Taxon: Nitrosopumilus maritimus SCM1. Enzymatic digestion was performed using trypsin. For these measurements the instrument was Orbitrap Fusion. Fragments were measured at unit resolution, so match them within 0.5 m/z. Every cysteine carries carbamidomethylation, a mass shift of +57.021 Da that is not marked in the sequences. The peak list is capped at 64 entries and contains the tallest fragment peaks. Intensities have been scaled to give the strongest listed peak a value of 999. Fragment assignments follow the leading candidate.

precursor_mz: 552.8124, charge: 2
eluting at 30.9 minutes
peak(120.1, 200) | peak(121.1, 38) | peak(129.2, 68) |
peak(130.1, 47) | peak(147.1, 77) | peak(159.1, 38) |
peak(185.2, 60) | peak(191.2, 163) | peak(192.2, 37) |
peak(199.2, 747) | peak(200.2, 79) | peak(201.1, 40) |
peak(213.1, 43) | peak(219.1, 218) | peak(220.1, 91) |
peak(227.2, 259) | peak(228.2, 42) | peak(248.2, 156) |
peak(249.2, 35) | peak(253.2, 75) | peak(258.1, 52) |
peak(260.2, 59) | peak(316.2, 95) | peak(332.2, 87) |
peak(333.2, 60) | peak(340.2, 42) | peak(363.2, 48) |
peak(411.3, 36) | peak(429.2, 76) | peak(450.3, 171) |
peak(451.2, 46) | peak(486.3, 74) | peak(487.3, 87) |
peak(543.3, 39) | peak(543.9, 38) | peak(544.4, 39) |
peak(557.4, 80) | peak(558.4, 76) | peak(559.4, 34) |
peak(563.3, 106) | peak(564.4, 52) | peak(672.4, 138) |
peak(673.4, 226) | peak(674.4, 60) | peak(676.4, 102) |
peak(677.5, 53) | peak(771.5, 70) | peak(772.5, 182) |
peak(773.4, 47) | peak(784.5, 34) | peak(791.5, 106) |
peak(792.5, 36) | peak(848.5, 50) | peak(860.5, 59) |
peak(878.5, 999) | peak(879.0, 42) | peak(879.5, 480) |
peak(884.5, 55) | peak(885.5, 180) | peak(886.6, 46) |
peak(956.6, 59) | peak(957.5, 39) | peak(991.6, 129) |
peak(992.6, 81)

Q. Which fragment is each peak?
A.
  129.2 y1-H2O
  147.1 y1
  199.2 a2
  227.2 b2
  248.2 y2
  363.2 y3
  411.3 b4-H2O
  429.2 b4
  450.3 y4
  451.2 y4+i
  487.3 y9-H2O²⁺
  543.9 parent-H2O²⁺
  563.3 y5
  564.4 y5+i
  676.4 y6
  677.5 y6+i
  791.5 y7
  792.5 y7+i
  860.5 y8-H2O
  878.5 y8
  991.6 y9
  992.6 y9+i

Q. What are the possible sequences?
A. LLSDLLSDTK
Certainty: 0.99

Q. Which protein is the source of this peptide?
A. Glutamine--scyllo-inositol transaminase (Nmar_1748, A9A2W7), residues 273 to 282.